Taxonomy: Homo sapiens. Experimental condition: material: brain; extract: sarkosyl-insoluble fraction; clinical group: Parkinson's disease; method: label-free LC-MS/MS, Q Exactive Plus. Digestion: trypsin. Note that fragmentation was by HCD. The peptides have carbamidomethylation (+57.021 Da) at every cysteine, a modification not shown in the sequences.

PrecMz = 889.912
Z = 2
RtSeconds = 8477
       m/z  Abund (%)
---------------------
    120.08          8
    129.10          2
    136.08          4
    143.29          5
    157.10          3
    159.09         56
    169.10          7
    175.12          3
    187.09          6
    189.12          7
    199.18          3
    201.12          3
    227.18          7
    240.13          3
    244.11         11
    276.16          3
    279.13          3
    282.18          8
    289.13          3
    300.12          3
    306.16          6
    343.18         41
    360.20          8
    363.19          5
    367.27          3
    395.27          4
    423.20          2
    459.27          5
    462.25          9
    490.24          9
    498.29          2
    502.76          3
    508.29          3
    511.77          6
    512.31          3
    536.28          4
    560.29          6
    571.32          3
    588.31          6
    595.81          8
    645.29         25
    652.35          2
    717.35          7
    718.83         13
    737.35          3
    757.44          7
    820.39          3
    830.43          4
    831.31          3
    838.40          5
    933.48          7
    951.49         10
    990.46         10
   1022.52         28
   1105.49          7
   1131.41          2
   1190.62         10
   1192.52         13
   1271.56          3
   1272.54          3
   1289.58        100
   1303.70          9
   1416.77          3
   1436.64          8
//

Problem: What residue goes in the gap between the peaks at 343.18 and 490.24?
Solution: Observed 147.06, residue mass 147.07, matched to phenylalanine (F).

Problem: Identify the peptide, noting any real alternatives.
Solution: VGWFPSDCLEEVANR
Assignment confidence: confident, 99%

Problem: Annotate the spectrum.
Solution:
1289.58 y11
159.09 imm W
343.18 b3
645.29 y11 2+
718.83 y12 2+
1192.52 y10
244.11 int(GW)
990.46 y8
490.24 b4
462.25 a4
1436.64 y12
120.08 imm F
360.20 y3
717.35 y6
1105.49 y9
588.31 y5
459.27 y4
830.43 y7
1272.54 y11-NH3
157.10 b2
1271.56 y11-H2O
300.12 int(PSD)
175.12 y1
129.10 a2

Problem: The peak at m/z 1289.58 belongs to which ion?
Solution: m/z 1289.58 is due to y11, that is, the last 11 residues (PSDCLEEVANR), charge 1+.

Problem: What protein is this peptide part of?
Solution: SH3 and multiple ankyrin repeat domains protein 1 (SHANK1, Q9Y566), residues 600 to 614.

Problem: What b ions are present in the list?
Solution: b2, b3 and b4.

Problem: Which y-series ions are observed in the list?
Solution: y1, y3, y4, y5, y6, y7, y8, y9, y10, y11 and y12.